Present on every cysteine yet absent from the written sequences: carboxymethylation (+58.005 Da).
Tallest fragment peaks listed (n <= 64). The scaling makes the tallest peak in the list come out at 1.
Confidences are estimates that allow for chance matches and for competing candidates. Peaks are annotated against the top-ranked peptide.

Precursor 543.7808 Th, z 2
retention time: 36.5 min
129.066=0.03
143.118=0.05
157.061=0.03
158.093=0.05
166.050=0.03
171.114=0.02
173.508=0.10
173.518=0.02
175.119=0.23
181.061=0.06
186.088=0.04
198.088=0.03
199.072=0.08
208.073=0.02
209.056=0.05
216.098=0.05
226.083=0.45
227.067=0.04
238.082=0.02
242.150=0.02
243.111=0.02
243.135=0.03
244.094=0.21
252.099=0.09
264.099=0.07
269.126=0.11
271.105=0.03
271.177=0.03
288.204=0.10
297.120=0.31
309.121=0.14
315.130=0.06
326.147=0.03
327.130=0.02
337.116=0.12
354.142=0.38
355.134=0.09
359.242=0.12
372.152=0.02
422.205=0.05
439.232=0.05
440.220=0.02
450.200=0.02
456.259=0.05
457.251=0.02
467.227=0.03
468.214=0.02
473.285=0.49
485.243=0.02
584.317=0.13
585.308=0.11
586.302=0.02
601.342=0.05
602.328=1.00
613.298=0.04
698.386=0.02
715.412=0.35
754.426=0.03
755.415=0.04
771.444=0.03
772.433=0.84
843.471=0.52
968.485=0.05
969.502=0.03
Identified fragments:
| m/z | ion |
|---|---|
| 175.119 | y1 +R |
| 288.204 | y2 +L |
| 359.242 | y3 +A |
| 473.285 | y4 +N |
| 602.328 | y5 +Q(deam) |
| 715.412 | y6 +L |
| 772.433 | y7 +G |
| 843.471 | y8 +A |
| 244.094 | b2 +EN |
| 315.130 | b3 +A |
| 372.152 | b4 +G |
| 158.093 | y1-NH3 |
| 271.177 | y2-NH3 |
| 456.259 | y4-NH3 |
| 698.386 | y6-NH3 |
| 755.415 | y7-NH3 |
| 226.083 | b2-H2O |
| 227.067 | b2-NH3 |
| 297.120 | b3-H2O |
| 354.142 | b4-H2O |
| 467.227 | b5-H2O |
| 468.214 | b5-NH3 |
| 216.098 | a2 |
| 129.066 | int(AG) |
| 143.118 | int(GL-CO) |
| 171.114 | int(GL) |
| 186.088 | int(NA) |
| 242.150 | int(AGL) |
| 243.111 | int(NAG) |
| 243.135 | int(LQ(deam)) |
What it could be:
* ENAGLQ(deam)NALR, probability 98%
Modifications: deamidation on Q6 | Formula: C44H75N15O17 | Precursor mass error: +0.5 ppm | Matched intensity: 75% | Cleavages seen: 8 of 9 | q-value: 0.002 | Residues the ladder does not order: E1-N2

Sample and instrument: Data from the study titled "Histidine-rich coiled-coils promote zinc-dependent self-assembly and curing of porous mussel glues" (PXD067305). The analysed material came from Mytilus edulis. The enzyme used for digestion was trypsin. The instrument in this experiment was Orbitrap Fusion.